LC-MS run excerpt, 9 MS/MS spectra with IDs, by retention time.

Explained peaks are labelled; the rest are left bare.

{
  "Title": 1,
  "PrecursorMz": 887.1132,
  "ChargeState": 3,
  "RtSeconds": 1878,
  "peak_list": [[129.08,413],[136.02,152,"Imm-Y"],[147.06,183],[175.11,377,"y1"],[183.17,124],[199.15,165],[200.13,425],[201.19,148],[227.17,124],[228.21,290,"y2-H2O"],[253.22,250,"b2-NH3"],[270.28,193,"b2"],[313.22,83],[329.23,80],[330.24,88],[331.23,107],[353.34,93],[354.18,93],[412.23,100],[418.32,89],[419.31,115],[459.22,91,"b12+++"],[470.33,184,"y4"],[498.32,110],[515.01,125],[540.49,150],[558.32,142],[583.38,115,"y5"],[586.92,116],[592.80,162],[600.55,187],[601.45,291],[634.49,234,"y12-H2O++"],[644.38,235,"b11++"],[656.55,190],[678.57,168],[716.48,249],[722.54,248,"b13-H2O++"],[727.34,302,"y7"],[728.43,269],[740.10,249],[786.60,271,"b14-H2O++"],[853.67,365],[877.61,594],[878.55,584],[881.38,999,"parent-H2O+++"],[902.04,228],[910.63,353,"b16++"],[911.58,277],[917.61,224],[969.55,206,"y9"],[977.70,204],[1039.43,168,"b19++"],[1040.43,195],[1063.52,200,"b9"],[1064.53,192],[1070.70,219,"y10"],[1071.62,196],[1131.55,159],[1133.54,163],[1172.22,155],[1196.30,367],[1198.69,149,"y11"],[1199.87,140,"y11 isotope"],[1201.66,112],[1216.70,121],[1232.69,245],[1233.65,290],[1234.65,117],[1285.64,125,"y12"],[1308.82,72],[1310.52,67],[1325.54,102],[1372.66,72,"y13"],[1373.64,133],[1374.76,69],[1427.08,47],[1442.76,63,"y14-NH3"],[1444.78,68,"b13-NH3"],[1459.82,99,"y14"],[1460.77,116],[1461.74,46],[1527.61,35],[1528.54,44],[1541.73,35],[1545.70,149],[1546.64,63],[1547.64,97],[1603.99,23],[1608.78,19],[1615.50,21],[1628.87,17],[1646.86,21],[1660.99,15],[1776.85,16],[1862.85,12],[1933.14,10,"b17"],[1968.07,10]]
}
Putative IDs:
  LRPYFEGLSHSSSQTEIGSIHSAR (99%)

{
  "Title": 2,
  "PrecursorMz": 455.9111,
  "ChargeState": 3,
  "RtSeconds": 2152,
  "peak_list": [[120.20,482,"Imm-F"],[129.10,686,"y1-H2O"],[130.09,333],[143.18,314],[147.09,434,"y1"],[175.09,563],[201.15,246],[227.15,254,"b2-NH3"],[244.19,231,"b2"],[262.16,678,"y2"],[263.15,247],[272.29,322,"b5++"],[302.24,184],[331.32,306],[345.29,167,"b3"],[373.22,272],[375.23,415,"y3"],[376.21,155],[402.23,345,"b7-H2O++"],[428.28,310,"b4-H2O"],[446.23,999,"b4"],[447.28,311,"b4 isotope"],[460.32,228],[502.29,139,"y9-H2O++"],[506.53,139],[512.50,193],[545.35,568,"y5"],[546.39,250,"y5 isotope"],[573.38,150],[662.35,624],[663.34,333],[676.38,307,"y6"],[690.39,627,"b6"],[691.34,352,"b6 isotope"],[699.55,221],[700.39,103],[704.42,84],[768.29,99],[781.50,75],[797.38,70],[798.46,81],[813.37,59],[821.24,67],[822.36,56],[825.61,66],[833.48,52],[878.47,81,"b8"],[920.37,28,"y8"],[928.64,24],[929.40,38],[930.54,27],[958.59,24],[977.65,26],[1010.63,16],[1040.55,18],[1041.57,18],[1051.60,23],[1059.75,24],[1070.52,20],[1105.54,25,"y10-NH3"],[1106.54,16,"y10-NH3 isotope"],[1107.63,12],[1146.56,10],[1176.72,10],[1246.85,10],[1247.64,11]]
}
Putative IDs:
  SRTTPFMGIIDK (99%)

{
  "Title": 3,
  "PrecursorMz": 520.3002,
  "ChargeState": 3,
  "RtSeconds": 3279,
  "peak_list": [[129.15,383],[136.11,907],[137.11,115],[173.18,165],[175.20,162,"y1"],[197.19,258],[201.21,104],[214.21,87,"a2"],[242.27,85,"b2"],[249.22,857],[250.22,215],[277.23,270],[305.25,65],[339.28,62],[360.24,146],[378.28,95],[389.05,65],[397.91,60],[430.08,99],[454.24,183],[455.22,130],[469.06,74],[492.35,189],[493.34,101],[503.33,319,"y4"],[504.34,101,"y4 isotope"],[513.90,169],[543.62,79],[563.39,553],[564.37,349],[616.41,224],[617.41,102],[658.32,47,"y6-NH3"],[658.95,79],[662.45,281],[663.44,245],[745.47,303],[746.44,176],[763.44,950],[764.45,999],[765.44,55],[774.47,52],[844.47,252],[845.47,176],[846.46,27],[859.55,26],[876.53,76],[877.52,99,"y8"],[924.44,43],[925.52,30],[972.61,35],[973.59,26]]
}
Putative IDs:
  QLVGRKAMTATQVR (99%)

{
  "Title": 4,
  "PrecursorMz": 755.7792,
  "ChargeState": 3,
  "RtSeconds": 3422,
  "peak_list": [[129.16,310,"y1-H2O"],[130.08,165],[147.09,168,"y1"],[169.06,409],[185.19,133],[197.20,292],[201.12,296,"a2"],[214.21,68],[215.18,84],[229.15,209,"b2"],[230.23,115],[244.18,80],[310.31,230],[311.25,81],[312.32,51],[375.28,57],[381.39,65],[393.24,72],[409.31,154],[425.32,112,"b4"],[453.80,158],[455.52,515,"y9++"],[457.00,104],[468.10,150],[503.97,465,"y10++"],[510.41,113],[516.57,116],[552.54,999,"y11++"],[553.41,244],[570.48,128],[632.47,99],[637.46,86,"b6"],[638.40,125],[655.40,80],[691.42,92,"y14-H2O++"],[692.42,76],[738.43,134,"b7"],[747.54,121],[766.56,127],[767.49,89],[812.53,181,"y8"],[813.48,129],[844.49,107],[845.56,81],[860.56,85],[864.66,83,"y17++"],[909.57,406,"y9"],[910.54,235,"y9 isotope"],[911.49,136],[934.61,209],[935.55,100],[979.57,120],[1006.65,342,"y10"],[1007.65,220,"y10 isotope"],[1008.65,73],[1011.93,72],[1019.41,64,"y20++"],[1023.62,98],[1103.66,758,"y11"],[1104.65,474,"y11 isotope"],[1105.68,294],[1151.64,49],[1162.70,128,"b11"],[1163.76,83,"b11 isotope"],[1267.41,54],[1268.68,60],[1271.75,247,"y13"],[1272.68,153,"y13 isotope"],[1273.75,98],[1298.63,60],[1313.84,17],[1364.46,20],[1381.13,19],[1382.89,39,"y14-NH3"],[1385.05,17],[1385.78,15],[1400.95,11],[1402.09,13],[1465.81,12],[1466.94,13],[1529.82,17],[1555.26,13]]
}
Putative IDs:
  VEPVLVTKQPAPPPPLEAAALK (99%)

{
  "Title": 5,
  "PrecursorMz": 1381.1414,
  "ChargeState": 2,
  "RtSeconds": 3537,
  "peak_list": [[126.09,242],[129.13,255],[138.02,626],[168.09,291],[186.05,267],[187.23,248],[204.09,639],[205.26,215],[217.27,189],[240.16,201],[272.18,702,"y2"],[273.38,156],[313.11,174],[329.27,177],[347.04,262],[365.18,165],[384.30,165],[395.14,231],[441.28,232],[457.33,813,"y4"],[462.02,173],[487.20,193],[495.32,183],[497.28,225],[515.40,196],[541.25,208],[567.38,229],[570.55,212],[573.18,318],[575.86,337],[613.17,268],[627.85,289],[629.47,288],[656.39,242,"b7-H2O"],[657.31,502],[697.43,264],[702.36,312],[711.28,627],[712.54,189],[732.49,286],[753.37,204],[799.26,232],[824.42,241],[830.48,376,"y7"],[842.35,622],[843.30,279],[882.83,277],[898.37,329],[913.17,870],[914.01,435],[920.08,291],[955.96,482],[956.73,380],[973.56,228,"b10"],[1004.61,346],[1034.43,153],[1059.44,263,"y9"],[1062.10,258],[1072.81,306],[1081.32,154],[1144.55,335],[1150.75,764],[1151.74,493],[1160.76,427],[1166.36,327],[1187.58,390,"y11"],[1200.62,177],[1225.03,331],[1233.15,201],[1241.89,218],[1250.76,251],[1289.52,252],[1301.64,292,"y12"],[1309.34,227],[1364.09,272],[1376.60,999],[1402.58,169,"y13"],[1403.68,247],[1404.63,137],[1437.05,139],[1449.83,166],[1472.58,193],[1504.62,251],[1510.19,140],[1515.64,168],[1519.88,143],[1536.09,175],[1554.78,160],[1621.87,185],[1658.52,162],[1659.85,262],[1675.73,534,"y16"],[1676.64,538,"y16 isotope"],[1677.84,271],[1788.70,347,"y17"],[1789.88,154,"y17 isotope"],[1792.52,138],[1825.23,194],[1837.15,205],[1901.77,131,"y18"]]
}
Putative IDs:
  LTLSGSDSVILGDTTNGANDEEDGQPR (90%)

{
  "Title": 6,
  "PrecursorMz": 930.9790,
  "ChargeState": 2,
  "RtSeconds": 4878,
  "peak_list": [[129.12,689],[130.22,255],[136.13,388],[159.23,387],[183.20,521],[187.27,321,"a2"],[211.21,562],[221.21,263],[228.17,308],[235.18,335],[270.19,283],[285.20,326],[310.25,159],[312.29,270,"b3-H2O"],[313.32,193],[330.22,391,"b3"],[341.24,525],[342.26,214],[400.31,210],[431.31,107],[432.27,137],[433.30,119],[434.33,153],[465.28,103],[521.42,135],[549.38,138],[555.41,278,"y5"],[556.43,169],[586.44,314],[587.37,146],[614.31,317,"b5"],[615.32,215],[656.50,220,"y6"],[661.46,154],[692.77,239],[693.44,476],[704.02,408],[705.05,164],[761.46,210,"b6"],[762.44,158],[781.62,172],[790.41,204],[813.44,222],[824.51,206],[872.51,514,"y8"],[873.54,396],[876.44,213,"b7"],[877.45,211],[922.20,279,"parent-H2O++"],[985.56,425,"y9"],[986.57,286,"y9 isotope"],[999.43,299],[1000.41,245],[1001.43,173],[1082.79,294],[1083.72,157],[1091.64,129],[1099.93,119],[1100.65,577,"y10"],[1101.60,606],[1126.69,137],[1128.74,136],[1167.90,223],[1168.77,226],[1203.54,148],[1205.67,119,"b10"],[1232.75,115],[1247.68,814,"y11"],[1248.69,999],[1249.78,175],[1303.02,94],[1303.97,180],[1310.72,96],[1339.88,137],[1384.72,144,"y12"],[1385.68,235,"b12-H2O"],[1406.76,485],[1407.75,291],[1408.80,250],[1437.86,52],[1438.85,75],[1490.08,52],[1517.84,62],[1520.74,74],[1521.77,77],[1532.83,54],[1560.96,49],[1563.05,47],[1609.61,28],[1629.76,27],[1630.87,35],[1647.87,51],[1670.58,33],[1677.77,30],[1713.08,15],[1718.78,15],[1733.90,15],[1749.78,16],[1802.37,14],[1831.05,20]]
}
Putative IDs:
  TLDFHFDISETPIIGR (99%)

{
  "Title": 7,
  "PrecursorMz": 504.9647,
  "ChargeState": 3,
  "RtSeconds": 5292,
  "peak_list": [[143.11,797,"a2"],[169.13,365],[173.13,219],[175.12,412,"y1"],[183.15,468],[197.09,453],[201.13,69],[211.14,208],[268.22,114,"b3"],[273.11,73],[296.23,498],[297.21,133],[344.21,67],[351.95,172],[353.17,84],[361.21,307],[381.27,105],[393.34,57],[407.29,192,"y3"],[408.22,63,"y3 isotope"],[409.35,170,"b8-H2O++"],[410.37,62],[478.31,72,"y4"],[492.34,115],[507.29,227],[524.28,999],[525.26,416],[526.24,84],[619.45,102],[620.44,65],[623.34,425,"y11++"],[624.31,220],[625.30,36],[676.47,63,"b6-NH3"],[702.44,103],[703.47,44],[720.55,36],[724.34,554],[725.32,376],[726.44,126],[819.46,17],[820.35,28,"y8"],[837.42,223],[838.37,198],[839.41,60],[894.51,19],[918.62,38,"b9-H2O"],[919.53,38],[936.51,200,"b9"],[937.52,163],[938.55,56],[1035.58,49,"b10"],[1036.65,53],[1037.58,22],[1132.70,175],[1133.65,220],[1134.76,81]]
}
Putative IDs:
  GLPRRLAATVATMR (85%)
  anything else (15%)

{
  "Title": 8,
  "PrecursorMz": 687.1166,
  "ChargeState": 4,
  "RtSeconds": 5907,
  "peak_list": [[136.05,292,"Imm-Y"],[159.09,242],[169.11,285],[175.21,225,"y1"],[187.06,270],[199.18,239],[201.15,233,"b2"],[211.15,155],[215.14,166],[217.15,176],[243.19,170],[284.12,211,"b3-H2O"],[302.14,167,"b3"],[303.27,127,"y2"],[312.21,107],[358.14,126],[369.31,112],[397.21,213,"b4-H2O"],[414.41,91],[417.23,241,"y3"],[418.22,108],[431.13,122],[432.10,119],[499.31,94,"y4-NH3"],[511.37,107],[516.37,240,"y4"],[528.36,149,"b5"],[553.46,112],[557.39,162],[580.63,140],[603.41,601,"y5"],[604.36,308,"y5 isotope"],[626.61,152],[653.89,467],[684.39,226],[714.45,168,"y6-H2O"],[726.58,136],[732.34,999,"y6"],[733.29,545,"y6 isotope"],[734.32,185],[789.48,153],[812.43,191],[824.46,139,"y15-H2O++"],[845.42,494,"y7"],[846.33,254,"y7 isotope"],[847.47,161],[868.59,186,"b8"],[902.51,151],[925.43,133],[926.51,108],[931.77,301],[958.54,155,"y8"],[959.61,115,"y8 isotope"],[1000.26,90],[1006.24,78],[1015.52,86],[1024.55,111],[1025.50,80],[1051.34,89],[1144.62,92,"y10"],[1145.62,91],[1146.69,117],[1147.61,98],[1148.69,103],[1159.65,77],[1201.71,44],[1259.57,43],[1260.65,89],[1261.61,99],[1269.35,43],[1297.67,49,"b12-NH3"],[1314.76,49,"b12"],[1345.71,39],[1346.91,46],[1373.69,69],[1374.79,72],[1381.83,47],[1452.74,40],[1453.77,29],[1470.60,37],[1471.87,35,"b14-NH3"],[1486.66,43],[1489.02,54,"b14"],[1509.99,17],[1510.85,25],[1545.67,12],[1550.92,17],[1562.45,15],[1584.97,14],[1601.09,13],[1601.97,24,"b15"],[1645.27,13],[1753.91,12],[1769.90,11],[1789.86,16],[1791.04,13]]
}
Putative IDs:
  EATLILARPDAYSSLGELLESVNQR (99%)

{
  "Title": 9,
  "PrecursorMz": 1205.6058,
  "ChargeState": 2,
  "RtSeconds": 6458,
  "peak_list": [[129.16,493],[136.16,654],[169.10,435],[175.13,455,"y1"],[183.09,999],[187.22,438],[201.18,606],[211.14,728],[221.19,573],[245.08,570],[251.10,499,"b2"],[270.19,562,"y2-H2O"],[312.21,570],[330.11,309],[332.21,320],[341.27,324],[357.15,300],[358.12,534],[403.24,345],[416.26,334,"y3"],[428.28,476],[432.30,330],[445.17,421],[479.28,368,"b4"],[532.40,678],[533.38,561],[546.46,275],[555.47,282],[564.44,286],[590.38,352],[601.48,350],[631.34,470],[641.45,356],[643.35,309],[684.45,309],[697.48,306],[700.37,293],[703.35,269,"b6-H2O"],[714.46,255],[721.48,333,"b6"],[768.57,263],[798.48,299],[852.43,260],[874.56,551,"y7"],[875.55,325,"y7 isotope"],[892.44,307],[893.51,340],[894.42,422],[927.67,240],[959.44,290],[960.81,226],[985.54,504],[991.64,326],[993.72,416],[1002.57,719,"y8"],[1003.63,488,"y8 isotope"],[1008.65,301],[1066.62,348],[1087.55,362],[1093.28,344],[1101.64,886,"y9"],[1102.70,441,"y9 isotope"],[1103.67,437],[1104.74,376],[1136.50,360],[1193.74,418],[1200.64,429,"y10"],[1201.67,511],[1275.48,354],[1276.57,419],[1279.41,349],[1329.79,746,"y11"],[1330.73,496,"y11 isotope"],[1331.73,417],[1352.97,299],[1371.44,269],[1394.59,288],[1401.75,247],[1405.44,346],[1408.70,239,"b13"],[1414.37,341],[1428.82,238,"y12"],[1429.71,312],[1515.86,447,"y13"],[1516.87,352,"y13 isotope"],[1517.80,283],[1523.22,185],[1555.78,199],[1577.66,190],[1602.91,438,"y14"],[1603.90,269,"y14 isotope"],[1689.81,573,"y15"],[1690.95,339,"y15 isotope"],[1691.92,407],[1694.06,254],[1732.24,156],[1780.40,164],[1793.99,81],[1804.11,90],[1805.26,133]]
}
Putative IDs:
  YSIDEISSSVEVVQSEIEQLR (99%)

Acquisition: The biological material was derived from Mus musculus. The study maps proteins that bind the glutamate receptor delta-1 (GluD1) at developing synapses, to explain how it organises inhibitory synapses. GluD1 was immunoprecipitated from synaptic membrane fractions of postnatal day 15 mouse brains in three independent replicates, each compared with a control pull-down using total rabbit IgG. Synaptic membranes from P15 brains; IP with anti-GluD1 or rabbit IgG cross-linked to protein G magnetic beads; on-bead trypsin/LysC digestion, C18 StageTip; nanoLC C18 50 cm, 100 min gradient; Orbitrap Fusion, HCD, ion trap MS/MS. Sample conditions: strain: Swiss; material: brain synaptic membrane fraction; time: postnatal day 15; extract: immunoprecipitation, on-bead tryptic digest. Proteolytic enzyme: trypsin. The measurements used Orbitrap Fusion Lumos as the mass spectrometer and HCD for fragmentation. The fragment scans are low resolution (about ±0.5 m/z).